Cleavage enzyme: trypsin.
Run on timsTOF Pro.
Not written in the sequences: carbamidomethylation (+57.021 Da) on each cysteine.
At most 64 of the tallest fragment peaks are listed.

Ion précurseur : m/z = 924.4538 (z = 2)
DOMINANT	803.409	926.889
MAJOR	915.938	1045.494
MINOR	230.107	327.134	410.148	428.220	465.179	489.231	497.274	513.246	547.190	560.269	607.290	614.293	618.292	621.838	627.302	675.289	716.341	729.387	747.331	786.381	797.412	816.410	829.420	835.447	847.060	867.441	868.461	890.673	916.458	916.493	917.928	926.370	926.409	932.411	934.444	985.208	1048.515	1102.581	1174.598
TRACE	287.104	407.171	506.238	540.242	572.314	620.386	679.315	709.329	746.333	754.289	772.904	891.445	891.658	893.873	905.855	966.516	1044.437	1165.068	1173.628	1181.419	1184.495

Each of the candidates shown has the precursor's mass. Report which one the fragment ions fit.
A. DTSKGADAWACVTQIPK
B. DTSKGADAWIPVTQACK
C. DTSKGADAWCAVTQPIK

Which one? B, DTSKGADAWIPVTQACK.

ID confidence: 0.99
Peak labels:
803.409: y7
915.938: precursor-NH3^2
1045.494: b10
932.411: b9
916.493: y8
675.289: b7
607.290: y5
816.410: y15^2
489.231: b5
560.269: b6
497.274: int PVTQA
786.381: y7-NH3
1102.581: y9
746.333: b8
1173.628: y10
506.238: y4
772.904: y14^2